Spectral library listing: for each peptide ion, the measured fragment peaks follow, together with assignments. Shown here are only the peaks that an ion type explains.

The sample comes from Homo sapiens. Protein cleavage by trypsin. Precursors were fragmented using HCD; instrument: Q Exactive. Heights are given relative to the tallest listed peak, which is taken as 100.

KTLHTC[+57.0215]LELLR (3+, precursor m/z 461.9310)
Peak: 102.055 / 23 imm E
Peak: 110.072 / 100 imm H
Peak: 133.043 / 10 imm C(cam)
Peak: 158.092 / 12 y1-NH3+
Peak: 175.119 / 47 y1+
Peak: 232.137 / 7 b4-NH3++
Peak: 271.177 / 8 y2-NH3+
Peak: 288.202 / 11 y2+
Peak: 334.185 / 8 TLH-H2O internal
Peak: 352.199 / 13 TLH internal
Peak: 401.288 / 24 y3+
Peak: 512.269 / 30 y8-H2O++
Peak: 521.279 / 22 y8++
Peak: 530.331 / 33 y4+
Peak: 643.412 / 26 y5+
Peak: 803.444 / 22 y6+
Peak: 904.492 / 29 y7+
Peak: 1041.545 / 9 y8+
Confidence: 99%

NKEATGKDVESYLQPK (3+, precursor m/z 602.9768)
Peak: 101.071 / 10 imm Q
Peak: 102.055 / 9 imm E
Peak: 129.102 / 100 y1-H2O+
Peak: 130.086 / 7 y1-NH3+
Peak: 136.075 / 16 imm Y
Peak: 147.112 / 15 y1+
Peak: 225.133 / 4 b2-H2O+
Peak: 226.118 / 16 b2-NH3+
Peak: 226.153 / 11 y2-H2O+
Peak: 243.145 / 8 b2+
Peak: 244.165 / 51 y2+
Peak: 354.175 / 4 b3-H2O+
Peak: 354.214 / 4 y3-H2O+
Peak: 355.197 / 7 y3-NH3+
Peak: 364.187 / 3 SYL internal
Peak: 372.184 / 6 b3+
Peak: 485.302 / 5 y4+
Peak: 584.265 / 3 b6-NH3+
Peak: 735.402 / 12 y6+
Peak: 782.891 / 4 y14++
Peak: 864.444 / 12 y7+
Peak: 963.504 / 3 y8+
Peak: 1078.526 / 5 y9+
Peak: 1079.538 / 5 y9+ iso1
Confidence: 99%